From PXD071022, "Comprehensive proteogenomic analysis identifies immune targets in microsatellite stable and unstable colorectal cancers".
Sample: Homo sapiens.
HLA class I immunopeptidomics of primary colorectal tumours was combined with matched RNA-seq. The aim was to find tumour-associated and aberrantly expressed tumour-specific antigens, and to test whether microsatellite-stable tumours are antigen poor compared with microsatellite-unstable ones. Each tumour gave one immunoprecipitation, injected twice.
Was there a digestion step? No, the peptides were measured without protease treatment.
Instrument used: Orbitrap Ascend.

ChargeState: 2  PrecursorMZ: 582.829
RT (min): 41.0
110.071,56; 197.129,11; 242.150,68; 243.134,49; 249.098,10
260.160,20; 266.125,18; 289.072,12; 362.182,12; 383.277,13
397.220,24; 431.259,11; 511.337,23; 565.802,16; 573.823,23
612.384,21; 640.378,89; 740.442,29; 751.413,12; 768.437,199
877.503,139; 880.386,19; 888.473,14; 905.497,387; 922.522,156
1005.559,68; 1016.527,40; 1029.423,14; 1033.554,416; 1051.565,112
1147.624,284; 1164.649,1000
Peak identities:
- precursor, 1164.649
- b8, 1033.554
- b7, 905.497
- b6, 768.437
- a7, 877.503
- b5, 640.378
- a8, 1005.559
- y2-H2O, 242.150
- immonium H, 110.071
- y2-NH3, 243.134
- b8-NH3, 1016.527
- a6, 740.442
- y3, 397.220
- b4, 511.337
- precursor-H2O++, 573.823
- a5, 612.384
- y2, 260.160
- internal QH, 266.125
- b7-NH3, 888.473
- b3, 383.277
- b6-NH3, 751.413
Likeliest peptide: RLLQEQHQL
Match probability: 99%
Mods: none; Calculated monoisotopic mass: 1163.6411 Da; Bond coverage: 6 of 8; Protein: E3 ubiquitin-protein ligase RNF213 (RNF213, Q63HN8); Protein positions: 4648-4656; Species: Homo sapiens; Neutral mass: 1163.643 Da